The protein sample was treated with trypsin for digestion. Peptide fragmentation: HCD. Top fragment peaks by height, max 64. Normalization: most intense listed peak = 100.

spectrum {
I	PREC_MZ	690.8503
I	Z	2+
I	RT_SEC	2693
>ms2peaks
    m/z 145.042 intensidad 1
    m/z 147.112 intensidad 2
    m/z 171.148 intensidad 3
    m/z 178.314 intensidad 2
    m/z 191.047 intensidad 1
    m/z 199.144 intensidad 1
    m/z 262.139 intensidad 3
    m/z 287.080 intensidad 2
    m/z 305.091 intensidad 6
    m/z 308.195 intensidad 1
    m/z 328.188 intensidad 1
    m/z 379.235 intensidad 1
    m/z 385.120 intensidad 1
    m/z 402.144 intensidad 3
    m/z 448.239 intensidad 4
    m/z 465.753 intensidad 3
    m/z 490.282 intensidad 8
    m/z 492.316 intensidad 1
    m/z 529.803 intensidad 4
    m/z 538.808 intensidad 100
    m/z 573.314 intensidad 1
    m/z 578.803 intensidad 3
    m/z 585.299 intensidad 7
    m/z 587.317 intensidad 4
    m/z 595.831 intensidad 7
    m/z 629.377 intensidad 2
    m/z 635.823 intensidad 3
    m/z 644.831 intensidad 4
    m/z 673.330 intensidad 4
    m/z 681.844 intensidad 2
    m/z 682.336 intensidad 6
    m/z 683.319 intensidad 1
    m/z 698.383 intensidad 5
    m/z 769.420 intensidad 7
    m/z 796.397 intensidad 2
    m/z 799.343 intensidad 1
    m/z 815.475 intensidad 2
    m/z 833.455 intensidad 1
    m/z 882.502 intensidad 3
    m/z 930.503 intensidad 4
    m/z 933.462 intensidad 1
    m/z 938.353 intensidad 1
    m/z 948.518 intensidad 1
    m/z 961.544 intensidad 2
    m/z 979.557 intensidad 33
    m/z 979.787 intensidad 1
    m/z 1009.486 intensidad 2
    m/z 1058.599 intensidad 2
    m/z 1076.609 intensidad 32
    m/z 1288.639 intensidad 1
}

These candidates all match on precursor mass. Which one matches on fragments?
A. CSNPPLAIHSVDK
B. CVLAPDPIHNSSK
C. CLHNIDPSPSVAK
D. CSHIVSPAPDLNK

CSNPPLAIHSVDK, choice A.

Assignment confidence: secure, 99%
Explained peaks: y1 147.112, y2 262.139, y4 448.239, y5 585.299, y6 698.383, y7 769.420, y8 882.502, y9 979.557, y9++ 490.282, y10 1076.609, y10++ 538.808, y11++ 595.831, b2 191.047, b3 305.091, b4 402.144, b7 683.319, b8 796.397, b9 933.462, y9-H2O 961.544, y10-H2O 1058.599, y10-H2O++ 529.803, y11-NH3++ 587.317, b3-H2O 287.080, b4-NH3 385.120, parent-H2O++ 681.844, parent-NH3++ 682.336, PPL internal 308.195, PPLA internal 379.235, PPLAI internal 492.316, PPLAIH internal 629.377